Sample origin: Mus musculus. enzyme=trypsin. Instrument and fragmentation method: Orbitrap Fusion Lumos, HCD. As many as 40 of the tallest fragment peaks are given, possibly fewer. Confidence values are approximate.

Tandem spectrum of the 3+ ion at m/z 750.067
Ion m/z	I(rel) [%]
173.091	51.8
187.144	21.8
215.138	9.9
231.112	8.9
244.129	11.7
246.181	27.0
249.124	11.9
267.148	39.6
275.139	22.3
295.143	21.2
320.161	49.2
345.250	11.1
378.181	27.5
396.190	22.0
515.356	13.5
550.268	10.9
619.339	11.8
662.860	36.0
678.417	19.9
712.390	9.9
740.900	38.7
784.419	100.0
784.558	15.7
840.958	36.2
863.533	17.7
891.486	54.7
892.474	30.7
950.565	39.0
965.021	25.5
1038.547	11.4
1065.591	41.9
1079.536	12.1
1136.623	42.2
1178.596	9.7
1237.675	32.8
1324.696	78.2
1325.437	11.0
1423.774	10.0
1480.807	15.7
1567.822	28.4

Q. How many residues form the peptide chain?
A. A total of 22 residues.

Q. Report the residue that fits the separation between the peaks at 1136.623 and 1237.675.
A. Difference 101.052, in line with threonine (T) (residue mass 101.048).

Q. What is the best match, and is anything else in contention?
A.
* TAFFTISGVSTADSGKYGLVVK, high, 99%

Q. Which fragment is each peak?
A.
246.181,y2
345.250,y3
515.356,y5
678.417,y6
863.533,y8
950.565,y9
1065.591,y10
1136.623,y11
1237.675,y12
619.339,y12^2
1324.696,y13
662.860,y13^2
1423.774,y14
712.390,y14^2
1480.807,y15
740.900,y15^2
1567.822,y16
784.419,y16^2
840.958,y17^2
891.486,y18^2
965.021,y19^2
1038.547,y20^2
173.091,b2
320.161,b3
550.268,b5-18
187.144,int. TI-28
215.138,int. TI
231.112,int. FT-18
244.129,int. SGV
249.124,int. FT
267.148,int. FF-28
295.143,int. FF
378.181,int. FFT-18
396.190,int. FFT